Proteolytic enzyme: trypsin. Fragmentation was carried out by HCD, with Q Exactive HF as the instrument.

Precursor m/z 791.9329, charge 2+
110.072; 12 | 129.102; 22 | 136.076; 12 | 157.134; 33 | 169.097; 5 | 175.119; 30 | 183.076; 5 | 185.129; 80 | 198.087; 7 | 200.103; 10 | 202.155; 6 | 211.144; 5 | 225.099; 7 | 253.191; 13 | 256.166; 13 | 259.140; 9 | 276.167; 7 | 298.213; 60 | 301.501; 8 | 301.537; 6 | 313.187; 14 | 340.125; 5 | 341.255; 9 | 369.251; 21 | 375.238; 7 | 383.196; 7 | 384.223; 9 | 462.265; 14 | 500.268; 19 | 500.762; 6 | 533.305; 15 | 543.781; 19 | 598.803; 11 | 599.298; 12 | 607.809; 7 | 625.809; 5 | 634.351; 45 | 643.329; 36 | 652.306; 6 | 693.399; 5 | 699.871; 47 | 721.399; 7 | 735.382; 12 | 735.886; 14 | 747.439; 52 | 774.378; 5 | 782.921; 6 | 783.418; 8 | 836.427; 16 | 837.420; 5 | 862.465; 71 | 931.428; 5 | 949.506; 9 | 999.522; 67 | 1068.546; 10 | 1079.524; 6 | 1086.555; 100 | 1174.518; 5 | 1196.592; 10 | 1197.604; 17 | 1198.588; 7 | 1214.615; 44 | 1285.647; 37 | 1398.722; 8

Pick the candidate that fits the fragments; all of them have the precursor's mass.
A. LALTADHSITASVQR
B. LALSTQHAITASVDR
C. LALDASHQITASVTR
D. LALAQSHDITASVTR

The answer is LALAQSHDITASVTR, option D. Matched b and y fragment ions: 8 for A, 8 for B, 16 for C and 25 for D.

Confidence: almost certain, 99%
Fragment annotation: 110.072 -> imm. H | 157.134 -> a2 | 175.119 -> y1 | 185.129 -> b2 | 200.103 -> int(AQ) | 225.099 -> int(SH) | 256.166 -> int(ALA) | 259.140 -> y2-17 | 276.167 -> y2 | 298.213 -> b3 | 313.187 -> int(LAQ) | 340.125 -> int(SHD) | 341.255 -> a4 | 369.251 -> b4 | 375.238 -> y3 | 384.223 -> int(ALAQ) | 462.265 -> y4 | 500.268 -> y9^2 | 533.305 -> y5 | 543.781 -> y10^2 | 598.803 -> y11-18^2 | 599.298 -> y11-17^2 | 607.809 -> y11^2 | 634.351 -> y6 | 643.329 -> y12^2 | 699.871 -> y13^2 | 721.399 -> b7 | 735.382 -> y14^2 | 735.886 -> y14^2 iso1 | 747.439 -> y7 | 782.921 -> precursor-18^2 | 783.418 -> precursor-17^2 | 836.427 -> b8 | 862.465 -> y8 | 949.506 -> b9 | 999.522 -> y9 | 1068.546 -> y10-18 | 1086.555 -> y10 | 1196.592 -> y11-18 | 1214.615 -> y11 | 1285.647 -> y12 | 1398.722 -> y13